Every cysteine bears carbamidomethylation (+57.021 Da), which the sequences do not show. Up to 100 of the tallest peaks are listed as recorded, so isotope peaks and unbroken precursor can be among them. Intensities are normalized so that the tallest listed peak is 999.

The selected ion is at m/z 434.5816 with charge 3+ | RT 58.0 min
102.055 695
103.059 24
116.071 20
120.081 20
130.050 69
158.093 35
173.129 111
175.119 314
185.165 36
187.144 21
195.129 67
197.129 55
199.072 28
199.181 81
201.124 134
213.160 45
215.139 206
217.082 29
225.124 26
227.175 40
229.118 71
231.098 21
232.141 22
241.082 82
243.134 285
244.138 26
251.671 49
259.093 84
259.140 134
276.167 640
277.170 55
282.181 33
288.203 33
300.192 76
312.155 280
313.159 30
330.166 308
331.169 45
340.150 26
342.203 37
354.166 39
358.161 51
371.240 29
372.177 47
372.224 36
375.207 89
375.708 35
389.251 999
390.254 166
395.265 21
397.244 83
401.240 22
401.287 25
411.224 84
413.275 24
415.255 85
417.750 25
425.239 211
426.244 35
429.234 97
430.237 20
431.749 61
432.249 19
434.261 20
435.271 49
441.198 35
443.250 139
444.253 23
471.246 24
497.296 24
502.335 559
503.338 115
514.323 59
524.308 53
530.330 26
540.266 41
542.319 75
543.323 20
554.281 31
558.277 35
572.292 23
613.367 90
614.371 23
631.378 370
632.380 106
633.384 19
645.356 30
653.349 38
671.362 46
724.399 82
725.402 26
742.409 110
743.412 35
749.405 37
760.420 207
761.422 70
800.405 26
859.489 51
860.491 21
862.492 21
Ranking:
  LESLVEELITR - 98%
Molecular formula: C57H100N14O20 | Matched intensity: 87% | Neutral mass: 1300.723 Da | Stretches of unproven order: L1-E2
Annotated peaks: imm. E 102.055, imm. E isotope 103.059, y1-NH3 158.093, internal SL-CO 173.129, y1 175.119, internal LV-CO 185.165, y3^2 195.129, internal ES-H2O 199.072, internal LI-CO 199.181, internal SL 201.124, internal LV 213.160, a2 215.139, internal ES 217.082, b2-H2O 225.124, internal LI 227.175, internal VE 229.118, internal EE-CO 231.098, internal EE-H2O 241.082, b2 243.134, b2 isotope 244.138, y4^2 251.671, internal EE 259.093, y2-NH3 259.140, y2 276.167, y2 isotope 277.170, internal SLV-H2O 282.181, internal SLV 300.192, b3-H2O 312.155, b3-H2O isotope 313.159, b3 330.166, b3 isotope 331.169, internal VEE-H2O 340.150, internal LVE 342.203, internal EEL-H2O 354.166, internal VEE 358.161, y3-H2O 371.240, internal EEL 372.177, y3-NH3 372.224, y3 389.251, y3 isotope 390.254, a4 415.255, b4-H2O 425.239, b4-H2O isotope 426.244, internal ESLV 429.234, internal ESLV isotope 430.237, b4 443.250, b4 isotope 444.253, internal LVEE 471.246, y4 502.335, y4 isotope 503.338, a5 514.323, b5-H2O 524.308, b5 542.319, b5 isotope 543.323, y5-H2O 613.367, y5-H2O isotope 614.371, y5 631.378, y5 isotope 632.380, y5 2nd isotope 633.384, b6-H2O 653.349, b6 671.362, y6-H2O 742.409, y6-H2O isotope 743.412, y6 760.420, y6 isotope 761.422, b7 800.405, y7 859.489, y7 isotope 860.491
Likely interfering peptide: LRHDLNLLLDELLR, 4+, precursor 434.01. Ions: y2 288.203, y3 401.287, y4 530.330, y5 645.356, b6 749.405, b7 862.492

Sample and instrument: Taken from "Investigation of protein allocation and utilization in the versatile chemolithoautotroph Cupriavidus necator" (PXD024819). The sample under study is from Cupriavidus necator H16. Conditions of this sample: strain: H16 (DSM 428); genome: GCA_000009285.2; material: whole cells; setting: chemostat steady state; medium: minimal medium, ammonium limitation (fructose carbon source); dilution rate: 0.20 per hour. The enzyme used for digestion was trypsin. Instrument: Q Exactive HF; fragmentation: HCD.